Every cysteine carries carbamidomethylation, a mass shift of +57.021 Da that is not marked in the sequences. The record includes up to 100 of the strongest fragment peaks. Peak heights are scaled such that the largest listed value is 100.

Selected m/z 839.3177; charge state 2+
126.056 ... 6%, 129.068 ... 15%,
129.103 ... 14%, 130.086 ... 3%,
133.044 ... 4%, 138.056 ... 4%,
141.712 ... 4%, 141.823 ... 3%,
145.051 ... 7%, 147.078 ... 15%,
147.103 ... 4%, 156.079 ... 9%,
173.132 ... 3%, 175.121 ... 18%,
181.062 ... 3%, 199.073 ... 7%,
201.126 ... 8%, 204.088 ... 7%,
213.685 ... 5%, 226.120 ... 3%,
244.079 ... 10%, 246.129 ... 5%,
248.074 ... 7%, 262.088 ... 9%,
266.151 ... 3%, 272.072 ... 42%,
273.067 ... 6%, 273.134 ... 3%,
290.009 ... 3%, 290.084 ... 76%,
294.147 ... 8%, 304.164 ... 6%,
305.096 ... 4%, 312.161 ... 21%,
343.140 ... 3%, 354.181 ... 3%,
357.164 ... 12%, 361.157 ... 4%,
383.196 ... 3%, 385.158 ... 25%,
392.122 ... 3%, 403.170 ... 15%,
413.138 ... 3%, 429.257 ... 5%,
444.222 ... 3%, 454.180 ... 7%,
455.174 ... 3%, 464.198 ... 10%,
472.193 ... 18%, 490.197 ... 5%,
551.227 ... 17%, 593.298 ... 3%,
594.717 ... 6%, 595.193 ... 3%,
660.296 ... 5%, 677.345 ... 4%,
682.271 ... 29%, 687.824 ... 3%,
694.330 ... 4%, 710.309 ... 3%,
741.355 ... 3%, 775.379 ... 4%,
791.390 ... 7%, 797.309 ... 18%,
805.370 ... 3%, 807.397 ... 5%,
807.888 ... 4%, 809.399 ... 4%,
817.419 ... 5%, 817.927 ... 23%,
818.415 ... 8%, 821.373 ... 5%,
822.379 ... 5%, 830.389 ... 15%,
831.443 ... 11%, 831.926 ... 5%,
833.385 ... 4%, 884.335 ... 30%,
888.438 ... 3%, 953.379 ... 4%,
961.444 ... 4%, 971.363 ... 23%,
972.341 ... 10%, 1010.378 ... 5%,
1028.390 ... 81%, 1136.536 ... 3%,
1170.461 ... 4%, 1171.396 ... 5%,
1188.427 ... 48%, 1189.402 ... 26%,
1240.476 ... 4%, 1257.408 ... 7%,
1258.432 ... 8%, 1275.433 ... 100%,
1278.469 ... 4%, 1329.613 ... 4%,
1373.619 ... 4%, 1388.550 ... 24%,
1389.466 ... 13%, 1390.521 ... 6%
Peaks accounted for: 175.121 = y1, 304.164 = y2, 464.198 = y3, 551.227 = y4, 682.271 = y5, 797.309 = y6, 884.335 = y7, 971.363 = y8, 1028.390 = y9, 1188.427 = y10, 594.717 = y10++, 1275.433 = y11, 1388.550 = y12, 290.084 = b2, 403.170 = b3, 490.197 = b4, 1010.378 = y9-H2O, 1171.396 = y10-NH3, 1258.432 = y11-NH3, 272.072 = b2-H2O, 385.158 = b3-H2O, 472.193 = b4-H2O, 262.088 = a2, 173.132 = internal IS-CO, 201.126 = internal IS, 248.074 = internal SC, 305.096 = internal SCG, 361.157 = internal CIS, 133.044 = immonium C(cam)
Candidate: ECISCGSSDMSCER
How sure: 0.99
Elemental formula: C60H100N20O28S4 | Calculated mass: 1676.5899 Da | Precursor mass error: +18.4 ppm | Bond coverage: 12 of 13 | From protein: Urokinase plasminogen activator surface receptor (PLAUR, Q03405) | Taxon: Homo sapiens

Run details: The origin of the sample is Homo sapiens. Sample details: strain: HK-2; material: cells. Proteins were digested with trypsin. The peptide ions were fragmented by HCD; the mass spectrometer was Q Exactive.